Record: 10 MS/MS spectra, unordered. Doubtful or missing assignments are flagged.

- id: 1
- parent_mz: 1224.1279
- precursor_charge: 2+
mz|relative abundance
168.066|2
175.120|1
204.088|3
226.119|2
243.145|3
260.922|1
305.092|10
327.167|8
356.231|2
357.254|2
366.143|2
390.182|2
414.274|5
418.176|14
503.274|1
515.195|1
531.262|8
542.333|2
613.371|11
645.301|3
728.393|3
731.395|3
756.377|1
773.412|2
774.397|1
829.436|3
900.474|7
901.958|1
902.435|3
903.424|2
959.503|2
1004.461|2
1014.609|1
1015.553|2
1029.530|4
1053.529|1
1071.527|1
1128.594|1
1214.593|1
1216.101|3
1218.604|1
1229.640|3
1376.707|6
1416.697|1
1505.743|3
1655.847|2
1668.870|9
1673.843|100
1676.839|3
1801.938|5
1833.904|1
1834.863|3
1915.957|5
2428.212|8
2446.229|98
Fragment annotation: y3+ +PLK 357.254 | y4+ +G 414.274 | y6+ +GA 542.333 | y7+ +A 613.371 | y8+ +D 728.393 | y9+ +T 829.436 | y10+ +A 900.474 | y11+ +E 1029.530 | y12+ +V 1128.594 | y13+ +T 1229.640 | y14+ +F 1376.707 | y15+ +E 1505.743 | y17+ +PA 1673.843 | y18+ +K 1801.938 | y19+ +N 1915.957 | b3+ +SGC[+57.0215] 305.092 | b4+ +I 418.176 | b5+ +I 531.262 | b6+ +N 645.301 | b7+ +K 773.412 | b17+ 1833.904 | y17-H2O+ 1655.847 | b7-NH3+ 756.377 | a4+ 390.182 | precursor-H2O++ 1214.593 | precursor+ 2446.229 | internal-AGP 226.119 | internal-NK 243.145 | internal-INK 356.231
Possible peptides:
  SGC[+57.0215]IINKPAEFTVEATDAGAGPLK selected as M+1, 70%
  SGC[+57.0215]IIN[+0.9840]KPAEFTVEATDAGAGPLK, 20%
Organism: Danio rerio
Precursor neutral mass: 2446.241 Da (M+1 peak)

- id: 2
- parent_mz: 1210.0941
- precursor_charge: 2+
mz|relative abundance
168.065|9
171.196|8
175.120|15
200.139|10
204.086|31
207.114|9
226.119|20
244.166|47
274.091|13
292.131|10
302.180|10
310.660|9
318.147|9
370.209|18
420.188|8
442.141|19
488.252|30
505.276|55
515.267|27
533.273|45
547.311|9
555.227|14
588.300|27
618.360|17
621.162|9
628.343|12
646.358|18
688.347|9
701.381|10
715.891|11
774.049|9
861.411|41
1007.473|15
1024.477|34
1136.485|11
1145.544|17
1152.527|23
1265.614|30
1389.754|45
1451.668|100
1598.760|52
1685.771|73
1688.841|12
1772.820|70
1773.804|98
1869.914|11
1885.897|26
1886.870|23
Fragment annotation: y2+ +PK 244.166 | y5+ +TNE 588.300 | y6+ +L 701.381 | y7+ +C[+57.0215] 861.411 | y8+ +Y 1024.477 | y9+ +Q 1152.527 | y10+ +L 1265.614 | y12+ +GE 1451.668 | y13+ +F 1598.760 | y14+ +S 1685.771 | y15+ +S 1772.820 | y16+ +L 1885.897 | b3+ +AYG 292.131 | b5+ +AG 420.188 | b6+ +L 533.273 | b7+ +L 646.358 | b6-H2O+ 515.267 | b7-H2O+ 628.343 | a2+ 207.114 | a6+ 505.276 | a7+ 618.360
Possible peptides:
  AYGAGLLSSFGELQYC[+57.0215]LTNEPK selected as M+1, 90%
Modifications: carbamidomethylation on C16
Share of listed intensity explained: 60%
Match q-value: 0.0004
Organism: Danio rerio
Precursor neutral mass: 2418.174 Da (M+1 peak)

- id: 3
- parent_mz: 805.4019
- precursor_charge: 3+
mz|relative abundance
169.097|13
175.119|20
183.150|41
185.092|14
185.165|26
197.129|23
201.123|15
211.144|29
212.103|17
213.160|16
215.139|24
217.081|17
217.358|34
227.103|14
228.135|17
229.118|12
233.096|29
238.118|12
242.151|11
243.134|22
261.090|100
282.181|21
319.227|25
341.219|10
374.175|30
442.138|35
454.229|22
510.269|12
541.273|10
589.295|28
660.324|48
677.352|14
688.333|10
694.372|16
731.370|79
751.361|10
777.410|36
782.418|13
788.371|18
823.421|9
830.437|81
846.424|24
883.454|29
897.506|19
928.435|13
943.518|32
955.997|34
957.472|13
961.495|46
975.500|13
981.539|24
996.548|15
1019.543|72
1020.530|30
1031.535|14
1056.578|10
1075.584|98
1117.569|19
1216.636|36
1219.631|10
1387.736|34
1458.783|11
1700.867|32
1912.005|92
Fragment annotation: y4+ 541.273 | y6+ +QI 782.418 | y7+ +T 883.454 | y8+ +L 996.548 | y10+ +GY 1216.636 | y15+ 1700.867 | y17++ +PI 955.997 | y18++ +E 1020.530 | b2+ +ME 261.090 | b3+ +I 374.175 | a2+ 233.096 | internal-IAG 242.151 | internal-PIA 282.181 | internal-PIAGD 454.229
Possible peptides:
  MEIEPIAGDIQGYLTQIEQHK selected as M+1, 85%
Modifications: none
Share of listed intensity explained: 24%
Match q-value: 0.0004
Organism: Danio rerio
Precursor neutral mass: 2413.184 Da (M+1 peak)

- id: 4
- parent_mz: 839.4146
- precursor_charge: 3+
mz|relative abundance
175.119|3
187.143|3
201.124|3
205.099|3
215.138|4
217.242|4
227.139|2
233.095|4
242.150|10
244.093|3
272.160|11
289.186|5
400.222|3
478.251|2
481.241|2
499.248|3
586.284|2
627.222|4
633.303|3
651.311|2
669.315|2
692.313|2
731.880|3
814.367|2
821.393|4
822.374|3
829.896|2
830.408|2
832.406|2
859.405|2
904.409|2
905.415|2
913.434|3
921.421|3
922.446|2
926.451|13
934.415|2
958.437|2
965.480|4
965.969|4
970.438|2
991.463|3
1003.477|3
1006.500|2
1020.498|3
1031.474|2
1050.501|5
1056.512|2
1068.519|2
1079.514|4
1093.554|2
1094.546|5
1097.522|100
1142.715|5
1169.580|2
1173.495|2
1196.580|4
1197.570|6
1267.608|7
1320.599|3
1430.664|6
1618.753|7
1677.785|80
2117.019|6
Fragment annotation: y8+ 913.434 | y10+ +PS 1097.522 | y11+ +V 1196.580 | y12+ +A 1267.608 | y13+ +Y 1430.664 | y15+ +ST 1618.753 | y20+ 2117.019 | b3+ +SAL 272.160 | b4+ +Q 400.222 | y10-H2O+ 1079.514 | y20-NH3++ 1050.501 | b11-H2O+ 1068.519 | internal-PNSTV 499.248 | internal-PNSTVS 586.284
Possible peptides:
  SALQPNSTVSTYAVPSENELGSHK, 90%
Modifications: none
Error: +1.2 ppm
Share of listed intensity explained: 41%
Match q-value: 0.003
Organism: Danio rerio
Precursor neutral mass: 2515.222 Da
Specificity: one end was not made by the enzyme

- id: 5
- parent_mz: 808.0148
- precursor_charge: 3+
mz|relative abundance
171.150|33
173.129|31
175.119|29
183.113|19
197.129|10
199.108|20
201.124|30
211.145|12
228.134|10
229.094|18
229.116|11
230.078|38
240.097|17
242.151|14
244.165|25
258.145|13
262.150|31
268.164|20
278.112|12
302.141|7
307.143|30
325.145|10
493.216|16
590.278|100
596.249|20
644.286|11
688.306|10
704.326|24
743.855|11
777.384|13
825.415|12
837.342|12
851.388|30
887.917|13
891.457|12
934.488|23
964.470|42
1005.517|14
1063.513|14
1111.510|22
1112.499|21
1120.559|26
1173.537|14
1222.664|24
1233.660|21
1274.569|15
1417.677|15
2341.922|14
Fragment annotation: y2+ +C[+57.0215]K 307.143 | y3+ +W 493.216 | y4+ +P 590.278 | y5+ +N 704.326 | y6+ +F 851.388 | y7+ +L 964.470 | y8+ +M[+15.9949] 1111.510 | y9+ +Y 1274.569
Possible peptides:
  ATSSC[+57.0215]NPSNDIYM[+15.9949]LFNPWC[+57.0215]K selected as M+1, 85%
Modifications: carbamidomethylation on C5, oxidation on M13 and carbamidomethylation on C19
Share of listed intensity explained: 28%
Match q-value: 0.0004
Organism: Danio rerio
Precursor neutral mass: 2421.023 Da (M+1 peak)

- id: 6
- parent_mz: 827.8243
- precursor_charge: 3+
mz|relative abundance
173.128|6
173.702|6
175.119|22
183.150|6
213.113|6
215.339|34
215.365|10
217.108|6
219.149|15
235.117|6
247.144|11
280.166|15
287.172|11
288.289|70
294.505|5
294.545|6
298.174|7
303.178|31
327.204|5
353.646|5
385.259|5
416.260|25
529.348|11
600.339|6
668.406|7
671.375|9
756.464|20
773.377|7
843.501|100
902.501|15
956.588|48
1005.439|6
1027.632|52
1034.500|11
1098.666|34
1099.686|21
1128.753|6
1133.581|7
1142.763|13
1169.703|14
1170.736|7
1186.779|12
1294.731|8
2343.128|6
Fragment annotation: y1+ +R 175.119 | y3+ +GA 303.178 | y4+ +L 416.260 | y5+ +L 529.348 | y7+ +NL 756.464 | y8+ +S 843.501 | y9+ +L 956.588 | y10+ +A 1027.632 | y11+ +A 1098.666 | y12+ +A 1169.703 | b6+ 668.406 | b8+ +FS 902.501 | b11++ +PIS 600.339 | b4-NH3++ 213.113 | b12-H2O+ 1294.731 | internal-SPI-H2O 280.166 | internal-SPI 298.174 | internal-IAAA 327.204
Possible peptides:
  AK[+57.0215]ANLIFSPISIAAALSNLLLGAR, 55%
  [+57.0215]-AKANLIFSPISIAAALSNLLLGAR, 15%
Precursor neutral mass: 2480.451 Da

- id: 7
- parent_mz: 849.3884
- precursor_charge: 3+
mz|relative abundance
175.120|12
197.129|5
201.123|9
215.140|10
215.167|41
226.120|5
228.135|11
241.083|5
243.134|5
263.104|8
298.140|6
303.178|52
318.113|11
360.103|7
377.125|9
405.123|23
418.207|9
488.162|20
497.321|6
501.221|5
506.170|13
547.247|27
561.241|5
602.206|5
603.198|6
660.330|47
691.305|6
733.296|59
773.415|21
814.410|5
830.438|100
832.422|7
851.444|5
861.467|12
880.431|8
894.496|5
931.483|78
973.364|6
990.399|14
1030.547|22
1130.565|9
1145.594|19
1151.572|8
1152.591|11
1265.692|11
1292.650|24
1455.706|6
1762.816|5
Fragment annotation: y1+ +R 175.120 | y2+ +Q 303.178 | y3+ +D 418.207 | y4+ +E 547.247 | y5+ +I 660.330 | y6+ +L 773.415 | y7+ +G 830.438 | y8+ +T 931.483 | y9+ +V 1030.547 | y11+ +FD 1292.650 | y12+ +Y 1455.706 | b3+ +C[+57.0215]N[-17.0265]F 405.123 | b4+ +T 506.170 | b6+ +NL 733.296 | b8+ +QE 990.399 | b4-H2O+ 488.162 | b5-H2O+ 602.206 | b8-NH3+ 973.364 | a3+ 377.125 | internal-VT 201.123 | internal-IE-CO 215.140 | internal-NL 228.135 | internal-IE 243.134 | internal-FD 263.104
Possible peptides:
  C[+57.0215]N[-17.0265]FTNLQETYFDVTGLIEDQR, 70%
Precursor neutral mass: 2545.143 Da

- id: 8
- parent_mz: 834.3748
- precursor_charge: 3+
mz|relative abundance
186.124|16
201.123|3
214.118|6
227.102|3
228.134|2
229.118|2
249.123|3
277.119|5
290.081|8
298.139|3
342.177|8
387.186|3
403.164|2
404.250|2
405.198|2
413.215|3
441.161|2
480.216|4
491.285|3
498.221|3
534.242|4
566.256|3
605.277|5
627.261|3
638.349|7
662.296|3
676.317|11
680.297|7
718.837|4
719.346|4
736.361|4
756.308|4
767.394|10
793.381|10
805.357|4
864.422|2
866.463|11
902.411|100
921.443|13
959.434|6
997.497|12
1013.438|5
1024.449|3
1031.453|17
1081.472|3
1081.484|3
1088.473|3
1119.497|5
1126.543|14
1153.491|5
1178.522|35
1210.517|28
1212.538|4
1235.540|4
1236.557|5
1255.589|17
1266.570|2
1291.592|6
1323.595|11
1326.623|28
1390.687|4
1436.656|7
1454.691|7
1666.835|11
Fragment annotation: y3+ +EEK 405.198 | y4+ +E 534.242 | y5+ +A 605.277 | y6+ +A 676.317 | y7+ +E 805.357 | y8+ +P 902.411 | y9+ +E 1031.453 | y10+ +F 1178.522 | b4+ 566.256 | b5+ +N 680.297 | b6+ +I 793.381 | b7+ +Q 921.443 | b8+ +C[+57.0215] 1081.472 | b9+ +E 1210.517 | b10+ +I 1323.595 | y3-H2O+ 387.186 | y9-H2O+ 1013.438 | y16-H2O++ 959.434 | internal-EP 227.102 | internal-LN 228.134 | internal-FE-CO 249.123 | internal-FE 277.119 | internal-C[+57.0215]E 290.081 | internal-PEA 298.139 | internal-C[+57.0215]EI 403.164 | internal-PEAAE 498.221 | internal-PEAAEE 627.261
Possible peptides:
  EEH[+57.0215]LNIQC[+57.0215]EIFEPEAAEEEK, 30%
  [+57.0215]-EEHLNIQC[+57.0215]EIFEPEAAEEEK, 25%
  EE[+57.0215]HLNIQC[+57.0215]EIFEPEAAEEEK, 10%
  E[+57.0215]EHLNIQC[+57.0215]EIFEPEAAEEEK, 5%
Precursor neutral mass: 2500.103 Da

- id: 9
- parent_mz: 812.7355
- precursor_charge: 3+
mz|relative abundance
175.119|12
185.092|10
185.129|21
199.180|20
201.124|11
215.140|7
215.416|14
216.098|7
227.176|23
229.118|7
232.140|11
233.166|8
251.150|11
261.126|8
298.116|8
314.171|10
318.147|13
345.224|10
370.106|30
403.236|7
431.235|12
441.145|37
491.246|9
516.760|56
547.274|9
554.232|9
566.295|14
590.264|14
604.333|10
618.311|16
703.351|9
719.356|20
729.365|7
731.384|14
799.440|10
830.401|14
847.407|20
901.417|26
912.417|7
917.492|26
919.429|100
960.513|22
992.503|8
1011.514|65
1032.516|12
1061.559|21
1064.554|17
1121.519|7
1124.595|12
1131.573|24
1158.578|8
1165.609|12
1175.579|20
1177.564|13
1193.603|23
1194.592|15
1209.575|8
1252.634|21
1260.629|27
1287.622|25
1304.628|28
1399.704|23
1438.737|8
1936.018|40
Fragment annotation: y4+ 491.246 | y5+ +L 604.333 | y6+ +D 719.356 | y7+ +Q 847.407 | y8+ +L 960.513 | y9+ +T 1061.559 | y10+ +N 1175.579 | y11+ +E 1304.628 | b2+ +HL 251.150 | b5+ +SDH 590.264 | b6+ +L 703.351 | b8+ +SE 919.429 | b9+ +L 1032.516 | b9++ 516.760 | b10+ +V 1131.573 | b10++ 566.295 | b11+ +E 1260.629 | y7-NH3+ 830.401 | y10-NH3+ 1158.578 | y11-NH3+ 1287.622 | b8-H2O+ 901.417 | b13-H2O++ 729.365 | internal-LS 201.124 | internal-TL 215.140 | internal-NT 216.098 | internal-VE 229.118
Possible peptides:
  HLSDHLSELVENTLQDLEQSK selected as M+1, 75%
  HLSDHLSELVEN[+0.9840]TLQDLEQSK, 10%
Organism: Danio rerio
Precursor neutral mass: 2435.185 Da (M+1 peak)

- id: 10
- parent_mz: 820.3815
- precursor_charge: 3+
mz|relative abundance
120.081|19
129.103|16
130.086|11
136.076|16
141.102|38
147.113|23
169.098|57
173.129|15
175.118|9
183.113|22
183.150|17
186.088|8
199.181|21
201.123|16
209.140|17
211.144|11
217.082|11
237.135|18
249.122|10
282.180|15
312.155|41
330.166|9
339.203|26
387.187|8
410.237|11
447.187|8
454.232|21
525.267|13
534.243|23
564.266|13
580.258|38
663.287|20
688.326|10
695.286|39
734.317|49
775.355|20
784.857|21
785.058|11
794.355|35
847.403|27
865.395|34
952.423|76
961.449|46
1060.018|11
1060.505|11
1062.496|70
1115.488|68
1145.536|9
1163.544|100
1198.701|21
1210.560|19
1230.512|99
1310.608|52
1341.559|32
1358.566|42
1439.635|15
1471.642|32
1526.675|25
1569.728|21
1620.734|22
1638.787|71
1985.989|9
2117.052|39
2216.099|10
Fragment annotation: y1+ +K 147.113 | y4+ +EEE 534.243 | y5+ +E 663.287 | y6+ +A 734.317 | y7+ +L 847.403 | y8+ +N 961.449 | y9+ +T 1062.496 | y10+ +T 1163.544 | y11+ +F 1310.608 | y12+ +E 1439.635 | y13+ +S 1526.675 | y1-H2O+ 129.103 | y1-NH3+ 130.086 | y3-H2O+ 387.187 | y10-H2O+ 1145.536 | internal-ISE-H2O 312.155 | internal-ISE 330.166 | immonium F 120.081
Possible peptides:
  KQ[+0.9840]M[+15.9949]EERISEFTTNLAEEEEK selected as M+1, 60%
  KQM[+15.9949]EERISEFTTNLAEEEEK selected as M+2, 30%
Organism: Danio rerio
Precursor neutral mass: 2458.123 Da (M+1 peak)

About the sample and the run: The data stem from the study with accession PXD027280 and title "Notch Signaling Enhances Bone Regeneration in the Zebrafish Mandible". The sample was obtained from Danio rerio. The protease here was trypsin. Measurements were performed with Q Exactive HF as the instrument. Charge deconvolution was applied to those fragments whose charge was readable.